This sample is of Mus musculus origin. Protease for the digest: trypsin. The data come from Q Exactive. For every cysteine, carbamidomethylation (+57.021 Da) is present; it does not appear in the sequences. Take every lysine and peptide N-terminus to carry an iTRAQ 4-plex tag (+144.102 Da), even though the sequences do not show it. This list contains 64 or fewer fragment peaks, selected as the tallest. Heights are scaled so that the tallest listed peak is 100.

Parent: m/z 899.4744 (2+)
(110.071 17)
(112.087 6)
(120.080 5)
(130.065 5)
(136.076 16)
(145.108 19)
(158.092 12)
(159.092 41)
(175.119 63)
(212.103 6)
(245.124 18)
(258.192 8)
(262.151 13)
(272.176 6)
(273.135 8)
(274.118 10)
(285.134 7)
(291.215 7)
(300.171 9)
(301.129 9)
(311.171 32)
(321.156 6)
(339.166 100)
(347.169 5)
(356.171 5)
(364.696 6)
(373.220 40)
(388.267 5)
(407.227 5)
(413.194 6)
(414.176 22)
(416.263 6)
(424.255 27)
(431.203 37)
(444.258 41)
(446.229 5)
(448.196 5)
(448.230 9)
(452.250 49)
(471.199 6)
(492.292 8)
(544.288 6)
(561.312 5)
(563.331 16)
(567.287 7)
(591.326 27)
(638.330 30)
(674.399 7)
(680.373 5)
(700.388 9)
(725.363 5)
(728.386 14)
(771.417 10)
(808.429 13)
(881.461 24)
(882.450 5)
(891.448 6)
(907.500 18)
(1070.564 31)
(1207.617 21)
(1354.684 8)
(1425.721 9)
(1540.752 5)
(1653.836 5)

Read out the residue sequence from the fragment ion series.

Precursor (2+) at m/z 899.4744: neutral mass 1796.934 Da.

y series, read from the C-terminus, starting from water plus a proton (19.018):
y1 175.119: +156.101 = R
y? 567.287: +392.168 = a gap, not read here
y? 680.373: +113.086 = L/I
y? 808.429: +128.056 = Q
y? 907.500: +99.071 = V
y? 1070.564: +163.064 = Y
y? 1207.617: +137.053 = H
y? 1354.684: +147.067 = F
y? 1425.721: +71.037 = A
y? 1540.752: +115.031 = D
Gap between the last y ion and the whole peptide (MH+): 257.19 = L/I with the terminal +144.10

b-ion series, N-terminus onward, starting at 1.007 (a proton):
b1 258.192: +257.185 = L/I with the terminal +144.10
b2 373.220: +115.028 = D
b3 444.258: +71.038 = A
b4 591.326: +147.068 = F
b5 728.386: +137.060 = H
b6 891.448: +163.062 = Y

That gives LDAFHYVQL{392.168}R; these steps do not settle the rest. Each L may be isoleucine.

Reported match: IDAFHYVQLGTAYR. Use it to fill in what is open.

GTAY accounts for the 392.168 gap (calc. 392.170).
Peptide mass: 1796.933 Da (calculated).

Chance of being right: 99%
Fragment assignments: 175.119 -> y1 | 567.287 -> y5 | 680.373 -> y6 | 808.429 -> y7 | 907.500 -> y8 | 1070.564 -> y9 | 1207.617 -> y10 | 1354.684 -> y11 | 1425.721 -> y12 | 1540.752 -> y13 | 258.192 -> b1 | 373.220 -> b2 | 444.258 -> b3 | 591.326 -> b4 | 728.386 -> b5 | 891.448 -> b6 | 158.092 -> y1-NH3 | 321.156 -> y2-NH3 | 416.263 -> a3 | 563.331 -> a4 | 700.388 -> a5 | 356.171 -> internal-AFH | 448.196 -> internal-FHY | 471.199 -> internal-DAFH | 110.071 -> Imm-H | 112.087 -> Imm-R-NH3 | 120.080 -> Imm-F | 136.076 -> Imm-Y | 145.108 -> whole tag